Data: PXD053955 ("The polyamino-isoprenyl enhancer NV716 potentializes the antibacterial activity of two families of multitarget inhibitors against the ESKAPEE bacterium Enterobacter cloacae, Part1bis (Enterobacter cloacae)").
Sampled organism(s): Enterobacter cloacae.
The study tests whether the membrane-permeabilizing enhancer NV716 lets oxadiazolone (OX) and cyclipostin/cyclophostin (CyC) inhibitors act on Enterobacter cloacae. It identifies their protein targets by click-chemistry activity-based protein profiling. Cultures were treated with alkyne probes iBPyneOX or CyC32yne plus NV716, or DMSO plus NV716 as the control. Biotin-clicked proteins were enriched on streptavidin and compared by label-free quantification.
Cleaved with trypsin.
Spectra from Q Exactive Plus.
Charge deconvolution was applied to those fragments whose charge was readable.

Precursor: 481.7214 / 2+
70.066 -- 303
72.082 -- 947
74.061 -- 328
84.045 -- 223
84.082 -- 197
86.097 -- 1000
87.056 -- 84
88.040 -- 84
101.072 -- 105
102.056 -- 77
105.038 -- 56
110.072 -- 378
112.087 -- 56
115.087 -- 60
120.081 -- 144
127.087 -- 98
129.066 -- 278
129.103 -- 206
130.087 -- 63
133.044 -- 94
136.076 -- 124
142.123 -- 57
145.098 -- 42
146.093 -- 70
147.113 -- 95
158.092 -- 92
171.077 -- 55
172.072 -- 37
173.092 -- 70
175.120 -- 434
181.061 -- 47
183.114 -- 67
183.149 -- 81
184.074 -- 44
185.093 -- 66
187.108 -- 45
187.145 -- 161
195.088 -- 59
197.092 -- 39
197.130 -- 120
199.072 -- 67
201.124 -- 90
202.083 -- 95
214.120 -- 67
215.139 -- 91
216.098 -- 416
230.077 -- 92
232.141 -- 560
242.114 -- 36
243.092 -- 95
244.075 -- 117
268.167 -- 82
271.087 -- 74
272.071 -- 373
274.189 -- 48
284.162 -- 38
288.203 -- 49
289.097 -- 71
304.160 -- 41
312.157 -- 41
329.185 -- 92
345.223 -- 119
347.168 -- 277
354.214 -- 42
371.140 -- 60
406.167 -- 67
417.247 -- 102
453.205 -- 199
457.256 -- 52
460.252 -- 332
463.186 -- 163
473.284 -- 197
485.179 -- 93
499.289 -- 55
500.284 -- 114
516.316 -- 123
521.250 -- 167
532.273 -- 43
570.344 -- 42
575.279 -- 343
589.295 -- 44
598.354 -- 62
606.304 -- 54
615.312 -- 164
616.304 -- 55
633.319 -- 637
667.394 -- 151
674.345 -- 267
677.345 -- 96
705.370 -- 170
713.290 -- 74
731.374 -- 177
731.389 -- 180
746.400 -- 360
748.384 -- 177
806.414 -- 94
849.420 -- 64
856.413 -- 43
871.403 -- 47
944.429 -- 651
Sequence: QC(+57.02)VDLDGR
Estimated confidence: near certain
Modifications: carbamidomethylation on C2; Formula: C37H63N13O15S; Explained intensity: 36%; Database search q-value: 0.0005; Species: Enterobacter cloacae; Measured neutral mass: 961.428 Da
Assigned peaks:
  175.120 y1
  232.141 y2
  347.168 y3
  460.252 y4
  575.279 y5
  674.345 y6
  289.097 b2
  158.092 y1-17
  271.087 b2-18
  272.071 b2-17
  371.140 b3-17
  485.179 b4-18
  713.290 b6-18
  101.072 a1
  72.082 immonium V
  84.045 immonium Q-17
  86.097 immonium L/I
  88.040 immonium D
  112.087 immonium R-17
  133.044 immonium C(cam)